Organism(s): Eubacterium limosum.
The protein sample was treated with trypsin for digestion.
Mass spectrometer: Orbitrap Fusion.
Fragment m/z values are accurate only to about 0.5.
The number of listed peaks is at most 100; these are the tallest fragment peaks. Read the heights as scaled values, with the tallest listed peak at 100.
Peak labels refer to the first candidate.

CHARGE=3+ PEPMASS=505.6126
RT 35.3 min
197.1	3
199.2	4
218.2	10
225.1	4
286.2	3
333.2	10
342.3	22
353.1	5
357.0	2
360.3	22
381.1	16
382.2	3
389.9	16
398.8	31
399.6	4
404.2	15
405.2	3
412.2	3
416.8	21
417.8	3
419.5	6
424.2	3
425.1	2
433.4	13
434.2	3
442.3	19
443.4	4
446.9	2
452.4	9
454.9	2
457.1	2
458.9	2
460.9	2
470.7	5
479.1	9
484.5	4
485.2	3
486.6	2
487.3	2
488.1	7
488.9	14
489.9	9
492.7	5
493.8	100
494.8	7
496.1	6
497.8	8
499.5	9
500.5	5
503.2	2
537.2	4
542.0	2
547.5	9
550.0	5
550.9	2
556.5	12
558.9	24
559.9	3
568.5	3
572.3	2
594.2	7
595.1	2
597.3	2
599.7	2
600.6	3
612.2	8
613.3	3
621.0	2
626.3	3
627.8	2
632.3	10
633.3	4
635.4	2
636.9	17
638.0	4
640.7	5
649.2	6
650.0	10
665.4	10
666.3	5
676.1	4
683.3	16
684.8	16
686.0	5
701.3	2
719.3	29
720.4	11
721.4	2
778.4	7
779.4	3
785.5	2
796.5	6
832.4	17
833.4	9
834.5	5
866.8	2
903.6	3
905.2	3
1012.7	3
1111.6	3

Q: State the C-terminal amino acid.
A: It is lysine (K).

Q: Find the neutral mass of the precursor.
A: The m/z less the proton mass (1.00728), all multiplied by 3, is 1513.816 Da.

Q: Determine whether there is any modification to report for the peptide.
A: No, none to report.

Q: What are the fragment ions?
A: 398.8 -> b8²⁺; 719.3 -> y6; 558.9 -> y10²⁺; 342.3 -> b7²⁺; 360.3 -> y6²⁺; 416.8 -> y7²⁺; 442.3 -> b9²⁺; 832.4 -> y7; 636.9 -> y12²⁺; 381.1 -> b4-H2O; 683.3 -> b7; 389.9 -> b8-H2O²⁺; 404.2 -> y3; 433.4 -> b9-H2O²⁺; 556.5 -> b11²⁺; 720.4 -> y6 isotope; 218.2 -> y2; 632.3 -> y5; 333.2 -> b7-H2O²⁺; 452.4 -> y8²⁺; 833.4 -> y7 isotope; 547.5 -> b11-H2O²⁺; 612.2 -> b6; 778.4 -> b8-H2O; 796.5 -> b8; 633.3 -> y5 isotope; 225.1 -> b2-H2O; 382.2 -> b4-H2O isotope; 405.2 -> y3 isotope; 1111.6 -> b11; 903.6 -> y8; 613.3 -> b6 isotope

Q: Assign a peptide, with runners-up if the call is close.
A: ELGVNVALSEVWAK
Reliability: confident, 99%

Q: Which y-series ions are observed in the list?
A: y2, y3, y5, y6, y7, y8, y10 and y12.

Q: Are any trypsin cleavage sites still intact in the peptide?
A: No, none.

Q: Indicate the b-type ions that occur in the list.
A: b6, b7, b8, b9 and b11.